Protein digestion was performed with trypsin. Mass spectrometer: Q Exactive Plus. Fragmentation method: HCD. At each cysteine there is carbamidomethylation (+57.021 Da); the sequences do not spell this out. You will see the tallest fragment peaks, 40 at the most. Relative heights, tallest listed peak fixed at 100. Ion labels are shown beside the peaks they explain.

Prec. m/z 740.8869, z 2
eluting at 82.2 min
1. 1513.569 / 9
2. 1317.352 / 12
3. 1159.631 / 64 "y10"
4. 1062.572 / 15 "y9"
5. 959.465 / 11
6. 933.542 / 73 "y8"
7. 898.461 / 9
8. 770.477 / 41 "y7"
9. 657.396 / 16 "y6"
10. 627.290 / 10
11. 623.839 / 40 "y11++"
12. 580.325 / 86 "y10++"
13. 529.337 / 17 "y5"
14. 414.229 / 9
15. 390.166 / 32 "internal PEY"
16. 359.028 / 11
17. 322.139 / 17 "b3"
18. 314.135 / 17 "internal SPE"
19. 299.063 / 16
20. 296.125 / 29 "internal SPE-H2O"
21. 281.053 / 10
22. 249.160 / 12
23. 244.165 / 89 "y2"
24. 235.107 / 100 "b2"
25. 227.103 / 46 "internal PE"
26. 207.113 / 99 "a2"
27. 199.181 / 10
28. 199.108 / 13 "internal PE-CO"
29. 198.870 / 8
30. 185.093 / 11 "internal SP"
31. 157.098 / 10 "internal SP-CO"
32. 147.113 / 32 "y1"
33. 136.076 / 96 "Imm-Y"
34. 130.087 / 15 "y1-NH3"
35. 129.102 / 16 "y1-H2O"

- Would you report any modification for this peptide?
  None to report.

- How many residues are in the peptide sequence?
  It contains 13 residues.

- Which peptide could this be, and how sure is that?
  {"YASPEYIQATLPK": "99%"}

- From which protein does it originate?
  LPS-assembly protein LptD (lptD, Q8XA13, Escherichia coli), residues 658 to 670.

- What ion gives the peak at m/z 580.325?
  The peak at m/z 580.325 is y10++: the last 10 residues (PEYIQATLPK), charge 2+.

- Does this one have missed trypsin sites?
  None were missed.

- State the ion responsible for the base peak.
  mz=235.107; ion=b2; description=the first 2 residues (YA), charge 1+